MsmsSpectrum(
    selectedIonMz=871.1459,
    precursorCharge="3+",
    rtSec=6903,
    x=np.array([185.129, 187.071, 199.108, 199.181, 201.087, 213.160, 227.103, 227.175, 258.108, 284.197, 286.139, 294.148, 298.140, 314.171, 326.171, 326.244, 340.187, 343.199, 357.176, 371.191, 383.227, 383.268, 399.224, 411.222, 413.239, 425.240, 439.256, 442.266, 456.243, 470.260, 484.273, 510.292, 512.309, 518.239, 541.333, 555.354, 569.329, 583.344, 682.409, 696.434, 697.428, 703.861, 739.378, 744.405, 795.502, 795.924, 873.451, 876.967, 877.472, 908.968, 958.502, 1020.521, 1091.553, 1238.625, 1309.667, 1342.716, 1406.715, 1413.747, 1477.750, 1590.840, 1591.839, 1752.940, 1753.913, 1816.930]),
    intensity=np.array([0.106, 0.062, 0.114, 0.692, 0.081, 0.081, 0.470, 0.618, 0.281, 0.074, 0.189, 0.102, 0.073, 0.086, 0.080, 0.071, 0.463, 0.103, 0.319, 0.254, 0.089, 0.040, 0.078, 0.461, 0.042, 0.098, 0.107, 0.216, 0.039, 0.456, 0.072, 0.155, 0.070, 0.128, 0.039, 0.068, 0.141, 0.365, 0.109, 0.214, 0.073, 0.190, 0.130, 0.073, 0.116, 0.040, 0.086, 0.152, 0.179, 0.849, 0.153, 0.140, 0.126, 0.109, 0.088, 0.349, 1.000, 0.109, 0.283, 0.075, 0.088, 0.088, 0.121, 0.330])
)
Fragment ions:
294.148	y2
518.239	y4
744.405	y6
873.451	y7
1020.521	y8
1091.553	y9
1238.625	y10
1309.667	y11
1406.715	y12
703.861	y12^2
1477.750	y13
739.378	y13^2
1590.840	y14
795.924	y14^2
1816.930	y16
908.968	y16^2
958.502	y17^2
227.175	b2
326.244	b3
383.268	b4
512.309	b5
583.344	b6
696.434	b7
795.502	b8
1342.716	y12-64
1413.747	y13-64
1752.940	y16-64
876.967	y16-64^2
199.181	a2
555.354	a6
185.129	int AI
187.071	int GE
199.108	int PE-28
201.087	int EA
213.160	int IV
227.103	int PE
258.108	int GEA
284.197	int AIV
286.139	int VGE
314.171	int EAI
326.171	int VPE
340.187	int PEI
357.176	int VGEA
371.191	int GEAI
399.224	int IVGE
411.222	int PEIA
413.239	int EAIV
439.256	int IVPE
877.472	y16-64^2 iso1
1591.839	y14 iso1
Putative IDs:
1. IIVGEAIVPEIAPAFAFELLSHM[Oxidation]K: 99%
Mods: oxidation on M23
Mass error: +1.0 ppm
Backbone bonds with an ion: 18 of 23
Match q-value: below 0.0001
From protein: Aconitase (Pden_4567, A1BAT6)
Organism: Paracoccus denitrificans
Precursor neutral mass: 2610.416 Da

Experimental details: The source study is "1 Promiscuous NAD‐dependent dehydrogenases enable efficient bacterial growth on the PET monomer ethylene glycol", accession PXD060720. The sample was taken from Paracoccus denitrificans SD1. The study asks which enzymes let Paracoccus denitrificans grow on the PET monomer ethylene glycol. Label-free whole-cell proteomics compared cells grown on ethylene glycol with cells grown on glyoxylate, and also profiled laboratory-evolved strains grown on ethylene glycol. Recorded for this sample: material: cells. Protein cleavage by trypsin. For these measurements the instrument was Orbitrap Exploris 480 and fragmentation was done by HCD.